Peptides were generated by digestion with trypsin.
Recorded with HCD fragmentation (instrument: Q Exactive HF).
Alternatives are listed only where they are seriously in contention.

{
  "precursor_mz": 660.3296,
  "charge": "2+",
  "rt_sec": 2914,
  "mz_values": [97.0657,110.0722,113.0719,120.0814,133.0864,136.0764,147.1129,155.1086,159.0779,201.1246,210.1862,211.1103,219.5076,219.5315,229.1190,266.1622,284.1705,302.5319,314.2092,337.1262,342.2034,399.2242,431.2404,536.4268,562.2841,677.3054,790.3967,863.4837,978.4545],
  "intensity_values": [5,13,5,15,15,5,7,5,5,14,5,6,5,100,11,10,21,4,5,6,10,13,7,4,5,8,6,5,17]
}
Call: [Formyl]-SIIGMIDMFHK, probability 80%; else S[Formyl]IIGMIDMFHK, probability 5%
The site of the modification is ambiguous.
Observed mass: 1318.645 Da
Identified fragments for the first candidate:
147.1129  y1
284.1705  y2
431.2404  y3
562.2841  y4
677.3054  y5
790.3967  y6
978.4545  y8
229.1190  b2
342.2034  b3
399.2242  b4
266.1622  y2-H2O
211.1103  b2-H2O
201.1246  a2
314.2092  a3
110.0722  H immonium
120.0814  F immonium